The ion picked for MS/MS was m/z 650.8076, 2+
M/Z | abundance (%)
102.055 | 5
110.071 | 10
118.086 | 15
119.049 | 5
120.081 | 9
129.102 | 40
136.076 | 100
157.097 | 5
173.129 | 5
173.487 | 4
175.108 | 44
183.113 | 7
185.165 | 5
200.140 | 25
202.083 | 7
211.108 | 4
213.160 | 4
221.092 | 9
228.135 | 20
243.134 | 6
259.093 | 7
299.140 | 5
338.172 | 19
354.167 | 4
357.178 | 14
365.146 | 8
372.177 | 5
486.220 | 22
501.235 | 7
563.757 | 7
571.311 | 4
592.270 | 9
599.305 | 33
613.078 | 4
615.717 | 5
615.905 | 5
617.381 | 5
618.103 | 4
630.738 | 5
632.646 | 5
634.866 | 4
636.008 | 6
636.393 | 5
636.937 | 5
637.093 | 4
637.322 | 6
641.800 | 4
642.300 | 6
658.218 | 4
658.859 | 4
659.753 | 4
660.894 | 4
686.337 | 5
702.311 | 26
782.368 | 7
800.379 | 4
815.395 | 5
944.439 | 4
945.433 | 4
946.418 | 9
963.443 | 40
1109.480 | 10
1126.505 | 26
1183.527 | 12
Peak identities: 118.09 = y1 +V, 175.11 = y2 +G, 338.17 = y3 +Y, 501.24 = y4 +Y, 702.31 = y6 +SN, 815.40 = y7 +I, 944.44 = y8 +E, 228.14 = b2 +NL, 357.18 = b3 +E, 486.22 = b4 +E, 599.31 = b5 +I, 686.34 = b6 +S, 800.38 = b7 +N, 963.44 = b8 +Y, 1126.51 = b9 +Y, 1183.53 = b10 +G, 157.10 = y2-H2O, 211.11 = b2-NH3, 782.37 = b7-H2O, 945.43 = b8-H2O, 946.42 = b8-NH3, 1109.48 = b9-NH3, 200.14 = a2, 571.31 = a5, 641.80 = precursor-H2O 2+, 642.30 = precursor-NH3 2+, 202.08 = internal-SN, 221.09 = internal-YG, 243.13 = internal-LE, 259.09 = internal-EE, 354.17 = internal-LEE-H2O, 365.15 = internal-SNY, 372.18 = internal-LEE, 102.06 = immonium E, 136.08 = immonium Y
Matches:
  NLEEISNYYGV (secure, 99%)
Monoisotopic mass: 1299.5983 Da
Precursor error: +1.8 ppm
Explained intensity: 74%
Backbone bonds with an ion: 9 of 10
Measured neutral mass: 1299.601 Da

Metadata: The sample derives from Homo sapiens. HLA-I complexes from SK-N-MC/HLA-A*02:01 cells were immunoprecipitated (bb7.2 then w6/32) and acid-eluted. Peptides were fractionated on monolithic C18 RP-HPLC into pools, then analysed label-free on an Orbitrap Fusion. Sample details: run type: fraction series; strain: SK-N-MC expressing HLA-A*02:01; material: cells; health: Ewing sarcoma; treatment: interferon gamma; dose: 100 IU/mL; time: 24 h; extract: HLA class I peptides (bb7.2 immunoprecipitation); fraction: 3. Enzyme field: none; sample not digested. Setup: Orbitrap Fusion, HCD.